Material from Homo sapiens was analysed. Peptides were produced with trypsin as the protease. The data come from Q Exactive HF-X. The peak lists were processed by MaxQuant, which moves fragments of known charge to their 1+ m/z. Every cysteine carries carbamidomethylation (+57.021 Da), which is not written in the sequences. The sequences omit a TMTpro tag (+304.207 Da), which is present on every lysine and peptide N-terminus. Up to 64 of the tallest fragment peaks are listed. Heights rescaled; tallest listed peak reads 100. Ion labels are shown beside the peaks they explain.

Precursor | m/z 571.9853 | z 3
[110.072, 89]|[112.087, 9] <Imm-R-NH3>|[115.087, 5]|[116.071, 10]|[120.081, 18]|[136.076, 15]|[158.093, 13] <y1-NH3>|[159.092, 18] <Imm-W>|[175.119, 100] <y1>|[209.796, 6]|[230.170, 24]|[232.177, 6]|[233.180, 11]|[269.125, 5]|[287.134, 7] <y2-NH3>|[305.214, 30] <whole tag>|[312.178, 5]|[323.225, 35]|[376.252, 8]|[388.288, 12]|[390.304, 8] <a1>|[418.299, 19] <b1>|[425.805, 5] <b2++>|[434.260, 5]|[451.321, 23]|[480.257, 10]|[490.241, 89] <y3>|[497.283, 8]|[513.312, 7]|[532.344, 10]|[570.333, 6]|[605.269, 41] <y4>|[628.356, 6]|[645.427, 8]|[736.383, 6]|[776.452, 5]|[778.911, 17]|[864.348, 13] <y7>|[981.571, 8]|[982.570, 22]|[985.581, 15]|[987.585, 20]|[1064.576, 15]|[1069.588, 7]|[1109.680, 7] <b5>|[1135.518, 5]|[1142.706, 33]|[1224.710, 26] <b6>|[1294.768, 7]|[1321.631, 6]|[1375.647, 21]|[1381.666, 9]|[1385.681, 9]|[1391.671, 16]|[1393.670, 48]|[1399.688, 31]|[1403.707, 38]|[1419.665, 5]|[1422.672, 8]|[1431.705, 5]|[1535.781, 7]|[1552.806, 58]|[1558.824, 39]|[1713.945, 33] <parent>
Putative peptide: LKGSDDWER
Reliability: 0.99
PTMs: only the fixed ones
Elemental formula: C63[13C]14H122N16[15N]4O23
Monoisotopic mass: 1712.9343 Da
Protein match: Titin (TTN, Q8WZ42)
Position in protein: 19068-19076
Residues whose order the peaks leave open: G3-D5, W7-E8